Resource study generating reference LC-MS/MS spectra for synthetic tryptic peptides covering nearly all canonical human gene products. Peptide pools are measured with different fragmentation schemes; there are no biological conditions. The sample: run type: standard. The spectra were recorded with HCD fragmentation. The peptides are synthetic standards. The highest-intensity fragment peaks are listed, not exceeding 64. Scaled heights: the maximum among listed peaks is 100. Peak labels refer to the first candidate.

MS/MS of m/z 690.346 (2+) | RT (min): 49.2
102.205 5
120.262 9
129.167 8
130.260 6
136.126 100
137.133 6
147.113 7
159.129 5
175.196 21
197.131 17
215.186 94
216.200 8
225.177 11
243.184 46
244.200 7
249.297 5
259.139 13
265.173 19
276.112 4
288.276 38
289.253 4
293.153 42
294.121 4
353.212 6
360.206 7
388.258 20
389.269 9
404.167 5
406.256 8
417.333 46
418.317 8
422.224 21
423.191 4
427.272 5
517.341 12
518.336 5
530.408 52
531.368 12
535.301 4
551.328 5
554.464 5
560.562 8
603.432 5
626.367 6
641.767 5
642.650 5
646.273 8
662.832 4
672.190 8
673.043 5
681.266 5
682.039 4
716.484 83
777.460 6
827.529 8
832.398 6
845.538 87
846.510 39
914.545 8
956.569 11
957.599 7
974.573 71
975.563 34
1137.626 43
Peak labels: [(646.273, "b5-H2O")]
Top candidate: ELYEEWLELR
Chance of being right: 0.60